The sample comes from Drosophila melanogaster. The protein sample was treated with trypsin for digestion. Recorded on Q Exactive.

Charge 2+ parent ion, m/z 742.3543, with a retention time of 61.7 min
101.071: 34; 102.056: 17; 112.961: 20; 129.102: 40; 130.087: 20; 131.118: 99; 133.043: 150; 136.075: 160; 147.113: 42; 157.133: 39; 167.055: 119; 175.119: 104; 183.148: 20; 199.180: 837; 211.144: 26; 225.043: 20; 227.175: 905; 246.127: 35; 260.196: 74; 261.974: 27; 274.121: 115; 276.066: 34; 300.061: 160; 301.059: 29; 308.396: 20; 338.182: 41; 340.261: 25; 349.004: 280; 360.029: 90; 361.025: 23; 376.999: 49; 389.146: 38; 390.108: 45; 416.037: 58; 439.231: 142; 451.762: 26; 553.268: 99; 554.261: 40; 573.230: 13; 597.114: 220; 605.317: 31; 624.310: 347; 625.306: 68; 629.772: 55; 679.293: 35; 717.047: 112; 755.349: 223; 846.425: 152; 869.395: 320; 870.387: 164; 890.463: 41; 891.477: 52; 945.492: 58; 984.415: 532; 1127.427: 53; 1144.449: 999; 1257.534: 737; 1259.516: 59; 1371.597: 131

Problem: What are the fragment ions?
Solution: y1 = 175.119 | y2 = 338.182 | y3 = 439.231 | y4 = 553.268 | y5 = 624.310 | y6 = 755.349 | y7 = 869.395 | y8 = 984.415 | y9 = 1144.449 | y10 = 1257.534 | b2 = 227.175 | b3 = 340.261 | y9-NH3 = 1127.427 | a2 = 199.180 | internal LC(cam)-CO = 246.127 | internal LC(cam) = 274.121 | internal C(cam)D = 276.066 | internal LC(cam)D = 389.146 | internal C(cam)DN = 390.108 | Imm-C(cam) = 133.043 | Imm-Y = 136.075

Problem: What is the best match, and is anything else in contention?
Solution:
  ILLC(cam)DNMANTYR (0.99)

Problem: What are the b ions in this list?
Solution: b2 and b3.